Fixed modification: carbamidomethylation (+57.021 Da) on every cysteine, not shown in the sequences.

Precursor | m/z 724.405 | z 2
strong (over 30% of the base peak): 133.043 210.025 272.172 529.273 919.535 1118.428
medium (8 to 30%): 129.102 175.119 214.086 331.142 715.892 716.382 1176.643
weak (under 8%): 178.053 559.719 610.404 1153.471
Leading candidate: RLNILPPDQEPR, probability 0.90
Molecular formula: C63H106N20O19; Calculated mass: 1446.7943 Da; Intensity explained: 47%; Backbone bonds with an ion: 4 of 11; From protein: Cysteine--tRNA ligase (cysS, Q88IU4); Organism: Pseudomonas putida; Stretches of unproven order: R1-L5, P6-D8, Q9-E10
Marked peaks:
175.119 → y1+
272.172 → y2+
529.273 → y4+
610.404 → b5+
919.535 → b8+
1176.643 → b10+
715.892 → precursor-NH3++

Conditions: The sample comes from Pseudomonas putida KT2440. Conditions of this sample: strain: PaW85 (KT2440 isogenic); material: whole cells; genotype: wild type; medium: M9 glucose + casamino acids; time: mid-log phase. Digest: trypsin. Data acquired on LTQ Orbitrap XL.